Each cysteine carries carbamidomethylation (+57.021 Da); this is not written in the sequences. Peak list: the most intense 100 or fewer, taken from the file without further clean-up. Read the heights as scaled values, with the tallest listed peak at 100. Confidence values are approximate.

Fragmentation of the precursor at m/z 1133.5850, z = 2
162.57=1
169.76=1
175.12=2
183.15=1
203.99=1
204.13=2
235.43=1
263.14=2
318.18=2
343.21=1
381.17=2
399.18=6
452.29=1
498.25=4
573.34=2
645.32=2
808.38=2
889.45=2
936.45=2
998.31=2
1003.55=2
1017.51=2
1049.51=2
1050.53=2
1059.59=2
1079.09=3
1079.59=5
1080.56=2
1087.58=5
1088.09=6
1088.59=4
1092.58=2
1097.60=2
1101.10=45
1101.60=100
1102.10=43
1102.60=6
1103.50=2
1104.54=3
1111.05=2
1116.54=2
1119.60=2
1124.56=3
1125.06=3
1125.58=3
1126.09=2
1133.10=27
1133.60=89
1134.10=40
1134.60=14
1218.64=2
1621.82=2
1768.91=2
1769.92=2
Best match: not identified
Precursor neutral mass: 2265.155 Da

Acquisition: The biological material was derived from Homo sapiens. Protease for the digest: trypsin. The peptide ions were fragmented by HCD; the mass spectrometer was Orbitrap Fusion Lumos.